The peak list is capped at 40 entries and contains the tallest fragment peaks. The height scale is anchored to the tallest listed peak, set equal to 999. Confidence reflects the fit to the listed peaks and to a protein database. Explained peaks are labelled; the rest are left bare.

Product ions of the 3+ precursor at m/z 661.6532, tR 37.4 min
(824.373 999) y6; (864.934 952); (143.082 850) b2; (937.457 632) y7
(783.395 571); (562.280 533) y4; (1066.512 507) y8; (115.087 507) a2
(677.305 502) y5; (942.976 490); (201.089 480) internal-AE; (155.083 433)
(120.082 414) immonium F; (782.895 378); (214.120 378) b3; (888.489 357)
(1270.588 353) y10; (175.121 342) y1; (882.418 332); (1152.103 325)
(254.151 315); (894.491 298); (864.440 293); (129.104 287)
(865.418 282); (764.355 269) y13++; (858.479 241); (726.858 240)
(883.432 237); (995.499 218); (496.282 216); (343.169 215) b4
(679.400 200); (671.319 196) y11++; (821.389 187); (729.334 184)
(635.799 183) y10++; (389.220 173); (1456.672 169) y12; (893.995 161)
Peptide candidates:
1. AAAELADAGFEIFDSYHR | 99%
Theoretical neutral mass: 1981.9170 Da
Precursor mass error: +10.5 ppm
Share of listed intensity explained: 51%
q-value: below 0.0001
Source protein: Radical SAM protein (C3Y92_20420, A0A4P6I683)
Location: 241-258
Measured neutral mass: 1981.938 Da

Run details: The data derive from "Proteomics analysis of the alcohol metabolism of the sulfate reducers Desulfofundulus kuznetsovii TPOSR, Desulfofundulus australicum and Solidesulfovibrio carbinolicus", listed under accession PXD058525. Experimental condition: material: cells; genotype: wild type; treatment: electron donor: ethanol; dose: 20 mM; medium: sulfate basal medium with cobalt and vitamin B12; time: mid-exponential phase. Enzyme: trypsin. The peptide ions were fragmented by HCD; the mass spectrometer was Orbitrap Exploris 480.